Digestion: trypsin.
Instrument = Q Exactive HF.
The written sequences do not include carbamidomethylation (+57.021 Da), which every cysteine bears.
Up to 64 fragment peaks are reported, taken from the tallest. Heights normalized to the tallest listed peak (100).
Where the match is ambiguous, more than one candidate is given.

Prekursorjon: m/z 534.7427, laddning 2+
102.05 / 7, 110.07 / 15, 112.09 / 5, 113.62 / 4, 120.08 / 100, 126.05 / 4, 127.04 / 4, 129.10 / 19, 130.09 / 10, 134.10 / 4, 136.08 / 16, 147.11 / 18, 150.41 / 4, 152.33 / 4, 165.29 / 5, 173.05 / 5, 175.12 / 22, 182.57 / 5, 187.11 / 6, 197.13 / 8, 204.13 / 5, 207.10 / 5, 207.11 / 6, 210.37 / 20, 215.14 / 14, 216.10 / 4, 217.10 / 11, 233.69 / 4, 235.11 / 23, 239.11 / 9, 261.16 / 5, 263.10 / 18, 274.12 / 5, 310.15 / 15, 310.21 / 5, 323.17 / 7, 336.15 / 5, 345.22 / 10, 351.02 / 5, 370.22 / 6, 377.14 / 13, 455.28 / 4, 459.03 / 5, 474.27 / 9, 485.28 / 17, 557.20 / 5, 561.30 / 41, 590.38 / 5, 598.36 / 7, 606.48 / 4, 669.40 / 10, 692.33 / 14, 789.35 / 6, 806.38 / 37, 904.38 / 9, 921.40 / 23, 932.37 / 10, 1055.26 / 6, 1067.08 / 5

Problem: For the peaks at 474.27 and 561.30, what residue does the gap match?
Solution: Delta = 87.03; match: serine (S) (residue mass 87.03).

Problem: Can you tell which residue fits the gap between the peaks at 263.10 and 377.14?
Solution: Taking the difference yields 114.04, in agreement with asparagine (N), residue mass 114.04.

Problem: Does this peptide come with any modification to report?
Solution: No, none to report.

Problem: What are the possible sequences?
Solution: FDNMSEVAR
Chance of being right: 99%
Competing matches: n/a

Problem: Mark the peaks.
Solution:
ion	m/z
F immonium	120.08
y5	561.30
y7	806.38
a2	235.11
y8	921.40
y1	175.12
b2	263.10
y6	692.33
b3	377.14
y3	345.22
y4	474.27
y8-NH3	904.38
E immonium	102.05
y7-NH3	789.35
R-NH3 immonium	112.09

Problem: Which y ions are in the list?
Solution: y1, y3, y4, y5, y6, y7 and y8.

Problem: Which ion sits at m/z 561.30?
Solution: The signal at m/z 561.30 corresponds to y5, namely the last 5 residues (SEVAR), charge 1+.